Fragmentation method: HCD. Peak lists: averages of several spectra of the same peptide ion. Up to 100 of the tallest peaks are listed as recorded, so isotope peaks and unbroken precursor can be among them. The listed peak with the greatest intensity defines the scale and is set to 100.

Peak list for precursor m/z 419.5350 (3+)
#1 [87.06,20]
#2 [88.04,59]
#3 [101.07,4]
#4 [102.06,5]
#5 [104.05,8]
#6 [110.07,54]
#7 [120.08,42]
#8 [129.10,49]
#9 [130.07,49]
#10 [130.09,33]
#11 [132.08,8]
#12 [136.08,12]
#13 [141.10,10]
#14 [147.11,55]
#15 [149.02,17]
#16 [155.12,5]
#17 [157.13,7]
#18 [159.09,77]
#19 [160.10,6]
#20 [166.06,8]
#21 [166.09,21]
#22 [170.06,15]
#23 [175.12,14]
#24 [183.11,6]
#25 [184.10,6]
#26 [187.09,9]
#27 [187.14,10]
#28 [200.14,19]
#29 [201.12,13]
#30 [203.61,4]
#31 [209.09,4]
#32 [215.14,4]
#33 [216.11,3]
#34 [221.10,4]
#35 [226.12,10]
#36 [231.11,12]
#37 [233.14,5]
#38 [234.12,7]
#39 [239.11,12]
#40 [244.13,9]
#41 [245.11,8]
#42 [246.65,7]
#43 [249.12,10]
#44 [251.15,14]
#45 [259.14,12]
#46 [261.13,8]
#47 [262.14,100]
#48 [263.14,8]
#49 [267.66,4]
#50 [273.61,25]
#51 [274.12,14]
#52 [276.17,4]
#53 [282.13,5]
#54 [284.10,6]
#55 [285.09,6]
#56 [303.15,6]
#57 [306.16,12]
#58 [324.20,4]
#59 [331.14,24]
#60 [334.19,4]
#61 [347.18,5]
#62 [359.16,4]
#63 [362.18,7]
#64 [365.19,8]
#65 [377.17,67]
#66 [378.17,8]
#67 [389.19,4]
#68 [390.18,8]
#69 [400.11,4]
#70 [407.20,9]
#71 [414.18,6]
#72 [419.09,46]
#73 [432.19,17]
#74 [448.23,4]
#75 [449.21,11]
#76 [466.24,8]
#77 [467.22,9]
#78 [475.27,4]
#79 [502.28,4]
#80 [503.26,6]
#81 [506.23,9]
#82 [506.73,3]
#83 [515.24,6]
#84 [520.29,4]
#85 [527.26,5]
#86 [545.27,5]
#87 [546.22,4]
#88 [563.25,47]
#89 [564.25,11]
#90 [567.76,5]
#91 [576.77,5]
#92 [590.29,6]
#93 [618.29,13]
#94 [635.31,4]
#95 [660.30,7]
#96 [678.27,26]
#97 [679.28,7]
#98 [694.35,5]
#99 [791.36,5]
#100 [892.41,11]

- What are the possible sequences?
  NIHTLDWDDK
How sure: confident
Other possibilities: none

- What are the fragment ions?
  y(2)+	262.14
imm W	159.09
y(3)+	377.17
imm D	88.04
y(1)+	147.11
imm H	110.07
y(1)-H2O+	129.10
y(4)+	563.25
y(1)-NH3+	130.09
y(5)+	678.27
y(4)-NH3++	273.61
a(1)+	87.06
a(2)+	200.14
int. IH	251.15
y(4)-NH3++ isotope	274.12
int. HT	239.11
b(4)-NH3+	449.21
y(4)+ isotope	564.25
y(7)+	892.41
int. TL-CO	187.14
y(2)-H2O+	244.13
int. HTLD	467.22
y(8)-H2O++	506.23
y(2)+ isotope	263.14
b(3)+	365.19
b(4)+	466.24
y(3)+ isotope	378.17
y(2)-NH3+	245.11
y(5)+ isotope	679.28
y(8)++	515.24
imm W isotope	160.10
b(3)-H2O+	347.18
y(6)+	791.36
b(6)+	694.35
y(4)++	282.13
int. TL	215.14
y(3)-H2O+	359.16
y(4)-NH3+	546.22
int. HT-H2O	221.10
b(4)-H2O+	448.23
y(8)-H2O++ isotope	506.73

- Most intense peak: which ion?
  The peak at m/z 262.14 is y(2)+: the last 2 residues (DK), charge 1+.

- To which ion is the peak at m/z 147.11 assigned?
  m/z 147.11: y(1)+, the last residue (K), charge 1+.